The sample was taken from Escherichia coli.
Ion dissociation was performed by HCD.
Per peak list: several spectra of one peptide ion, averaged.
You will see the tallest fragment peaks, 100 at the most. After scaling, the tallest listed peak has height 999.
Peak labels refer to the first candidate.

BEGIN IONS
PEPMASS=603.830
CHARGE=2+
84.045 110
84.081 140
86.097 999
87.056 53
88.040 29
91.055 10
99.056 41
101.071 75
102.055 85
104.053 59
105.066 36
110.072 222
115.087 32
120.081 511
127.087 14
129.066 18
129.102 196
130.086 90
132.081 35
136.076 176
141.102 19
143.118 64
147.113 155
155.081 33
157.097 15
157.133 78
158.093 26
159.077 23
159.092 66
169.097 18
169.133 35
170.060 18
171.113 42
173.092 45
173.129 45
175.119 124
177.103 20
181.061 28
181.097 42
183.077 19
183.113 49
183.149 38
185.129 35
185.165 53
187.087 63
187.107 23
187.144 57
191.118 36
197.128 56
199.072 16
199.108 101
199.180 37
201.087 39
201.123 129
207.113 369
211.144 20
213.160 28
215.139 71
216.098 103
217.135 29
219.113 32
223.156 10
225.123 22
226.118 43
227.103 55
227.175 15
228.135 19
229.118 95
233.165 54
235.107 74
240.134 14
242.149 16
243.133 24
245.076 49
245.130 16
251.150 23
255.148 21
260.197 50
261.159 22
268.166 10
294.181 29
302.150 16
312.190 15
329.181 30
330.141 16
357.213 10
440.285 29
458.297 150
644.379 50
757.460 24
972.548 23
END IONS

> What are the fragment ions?
y1	147.113
y2	260.197
y4	458.297
y5	644.379
y6	757.460
y8	972.548
b2	235.107
y1-H2O	129.102
y1-NH3	130.086
y4-H2O	440.285
a2	207.113
PT-CO internal	171.113
PT-H2O internal	181.097
TL-CO internal	187.144
TL-H2O internal	197.128
PT internal	199.108
TL internal	215.139
SQ internal	216.098
QL internal	242.149
PTL-H2O internal	294.181
PTL internal	312.190
SQL internal	329.181
Imm-Q-NH3	84.045
Imm-K-NH3	84.081
Imm-L/I	86.097
Imm-Q	101.071
Imm-F	120.081
Imm-W	159.092

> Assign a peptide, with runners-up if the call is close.
SFSQLWPTLK
Conf.: almost certain

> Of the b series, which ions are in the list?
b2.

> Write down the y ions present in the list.
y1, y2, y4, y5, y6 and y8.

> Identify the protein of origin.
Multidrug resistance-like ATP-binding protein MdlB (mdlB, P0AAG5), residues 3 to 12.